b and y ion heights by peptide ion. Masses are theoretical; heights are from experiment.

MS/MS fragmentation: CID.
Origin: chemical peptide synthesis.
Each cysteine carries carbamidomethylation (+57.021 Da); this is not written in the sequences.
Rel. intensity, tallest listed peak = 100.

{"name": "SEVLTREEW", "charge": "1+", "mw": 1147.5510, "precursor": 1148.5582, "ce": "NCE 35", "mz_values": [429.234, 463.182, 530.282, 619.283, 686.383, 720.331, 815.426, 833.415, 932.484, 944.468, 1061.526], "intensity_values": [2, 1, 3, 4, 22, 5, 23, 9, 100, 87, 2], "annotation": ["b4+", "y3+", "b5+", "y4+", "b6+", "y5+", "b7+", "y6+", "y7+", "b8+", "y8+"]}

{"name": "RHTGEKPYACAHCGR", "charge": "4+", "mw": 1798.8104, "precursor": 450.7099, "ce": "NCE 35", "mz_values": [175.119, 177.082, 198.111, 226.622, 232.140, 265.119, 269.480, 294.167, 300.637, 323.835, 332.138, 347.514, 355.191, 364.488, 380.652, 392.171, 400.857, 403.717, 407.187, 416.171, 424.536, 452.236, 469.208, 470.223, 497.703, 502.891, 523.566, 529.230, 542.573, 546.229, 581.279, 600.267, 600.783, 610.277, 636.301, 703.309, 704.831, 709.374, 753.832, 760.298, 813.357, 831.335, 994.398, 1091.451], "intensity_values": [1, 1, 1, 1, 3, 5, 1, 7, 2, 1, 2, 3, 16, 43, 2, 15, 5, 2, 6, 13, 2, 1, 6, 5, 16, 8, 2, 11, 7, 100, 22, 5, 5, 6, 5, 2, 1, 11, 1, 2, 1, 5, 1, 1], "annotation": ["y1+", "y4+++", "b3++", "b4++", "y2+", "y4++", "b7+++", "b2+", "y5++", "b8+++", "y8+++", "b9+++", "b6++", "y9+++", "y6++", "y3+", "b10+++", "b7++", "y10+++", "y7++", "b11+++", "b4+", "y12+++", "b12+++", "y8++", "y13+++", "b13+++", "y4+", "b14+++", "y9++", "b5+", "y5+", "b10++", "y10++", "b11++", "y12++", "b12++", "b6+", "y13++", "y6+", "b14++", "y7+", "y8+", "y9+"]}

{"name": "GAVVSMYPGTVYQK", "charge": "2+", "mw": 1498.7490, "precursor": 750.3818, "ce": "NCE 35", "mz_values": [228.134, 275.171, 327.203, 414.235, 438.235, 478.248, 537.303, 543.768, 545.275, 587.284, 636.818, 638.351, 686.352, 695.372, 708.339, 792.425, 805.391, 862.413, 955.488, 963.460, 1062.529, 1086.529, 1173.561, 1225.592, 1272.629, 1353.651], "intensity_values": [2, 1, 5, 4, 12, 1, 5, 1, 13, 1, 10, 3, 3, 4, 49, 100, 2, 2, 55, 4, 10, 15, 29, 4, 4, 5], "annotation": ["b3+", "y2+", "b4+", "b5+", "y3+", "y8++", "y4+", "y9++", "b6+", "y10++", "y11++", "y5+", "y12++", "y6+", "b7+", "y7+", "b8+", "b9+", "y8+", "b10+", "b11+", "y9+", "y10+", "b12+", "y11+", "b13+"]}